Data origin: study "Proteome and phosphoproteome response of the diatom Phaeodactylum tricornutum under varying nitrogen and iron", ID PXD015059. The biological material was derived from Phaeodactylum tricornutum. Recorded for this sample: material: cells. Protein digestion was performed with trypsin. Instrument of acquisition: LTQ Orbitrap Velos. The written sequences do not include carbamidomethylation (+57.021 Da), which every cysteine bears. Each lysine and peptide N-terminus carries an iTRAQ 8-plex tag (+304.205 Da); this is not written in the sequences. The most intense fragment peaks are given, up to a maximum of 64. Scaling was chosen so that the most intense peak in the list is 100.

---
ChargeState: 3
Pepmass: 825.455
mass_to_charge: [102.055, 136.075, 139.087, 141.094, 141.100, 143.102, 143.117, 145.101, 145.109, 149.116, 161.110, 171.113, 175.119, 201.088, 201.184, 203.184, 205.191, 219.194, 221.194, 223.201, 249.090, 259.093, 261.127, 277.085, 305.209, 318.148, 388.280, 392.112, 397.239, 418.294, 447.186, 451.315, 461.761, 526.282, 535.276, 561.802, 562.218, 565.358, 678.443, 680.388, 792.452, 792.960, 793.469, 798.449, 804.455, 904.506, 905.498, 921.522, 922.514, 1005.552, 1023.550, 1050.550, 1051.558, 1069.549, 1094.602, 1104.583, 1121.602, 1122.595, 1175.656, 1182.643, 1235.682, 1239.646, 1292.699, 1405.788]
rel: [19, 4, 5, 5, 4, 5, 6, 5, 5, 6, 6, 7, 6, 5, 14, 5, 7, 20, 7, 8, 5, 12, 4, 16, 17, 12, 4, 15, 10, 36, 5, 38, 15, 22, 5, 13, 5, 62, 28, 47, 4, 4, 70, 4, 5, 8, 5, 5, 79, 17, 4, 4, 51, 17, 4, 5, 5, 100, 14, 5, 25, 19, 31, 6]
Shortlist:
* IFDIEEAIGLM(+15.99)EDLNK (very likely, 90%)
Bond coverage: 14 of 15
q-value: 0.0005
From protein: Glutathione S-transferase (PTTT1_LOCUS40471, A0A8J9XAF6)
Location: 89-104
Taxon: Phaeodactylum tricornutum
Observed mass: 2473.343 Da
Residues whose order the peaks leave open: L14-N15
Peak assignments: 1122.595 = b7; 922.514 = b5; 793.469 = b4; 565.358 = b2; 1051.558 = b6; 680.388 = b3; 451.315 = y1; 418.294 = b1; 1292.699 = b9; 678.443 = y3; 1235.682 = b8; 1239.646 = y8; 102.055 = E immonium; 305.209 = tag ion; 1069.549 = y6; 1005.552 = y6-CH4SO; 277.085 = int. M(+15.99)E; 461.761 = y5++; 392.112 = int. M(+15.99)ED; 1175.656 = y8-CH4SO; 318.148 = int. GLM(+15.99); 259.093 = int. EE; 397.239 = y4++; 904.506 = b5-H2O; 171.113 = int. IG; 1405.788 = b10; 143.117 = int. IG-CO; 1104.583 = b7-H2O; 201.088 = int. EA; 249.090 = int. M(+15.99)E-CO; 1182.643 = y7; 905.498 = y5-NH3; 535.276 = y6++; 447.186 = int. GLM(+15.99)E; 1094.602 = a7; 261.127 = int. LM(+15.99)